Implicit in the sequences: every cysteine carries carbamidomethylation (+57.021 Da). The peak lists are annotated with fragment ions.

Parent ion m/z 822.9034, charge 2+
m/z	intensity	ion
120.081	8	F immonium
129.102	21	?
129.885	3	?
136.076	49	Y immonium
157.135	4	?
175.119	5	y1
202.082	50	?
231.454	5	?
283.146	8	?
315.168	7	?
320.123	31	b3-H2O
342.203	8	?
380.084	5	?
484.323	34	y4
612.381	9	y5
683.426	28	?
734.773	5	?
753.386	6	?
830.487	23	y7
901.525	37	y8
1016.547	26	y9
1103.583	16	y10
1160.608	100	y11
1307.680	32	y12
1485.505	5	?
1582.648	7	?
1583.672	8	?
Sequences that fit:
- SSYFGSN[+0.9840]AFAQPVLR (almost certain, 99%)
PTMs: deamidation on N7; Calculated mass: 1643.7944 Da; Error: -1.3 ppm; Share of listed intensity explained: 68%; Cleavages seen: 9 of 14; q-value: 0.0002; Residues the ladder does not order: S1-Y3, F9-A10, P12-L14

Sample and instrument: The study's record names Spodoptera frugiperda and Trichoplusia ni. Experimental condition: strain: High Five; material: cells; extract: tryptic peptides, high pH reversed-phase prefractionated; method: MaxQuant Andromeda peak list, HCD FTMS. Proteins were proteolysed with trypsin. These are deconvoluted peaks, so an ion of higher charge, the precursor included, can appear at its 1+ m/z.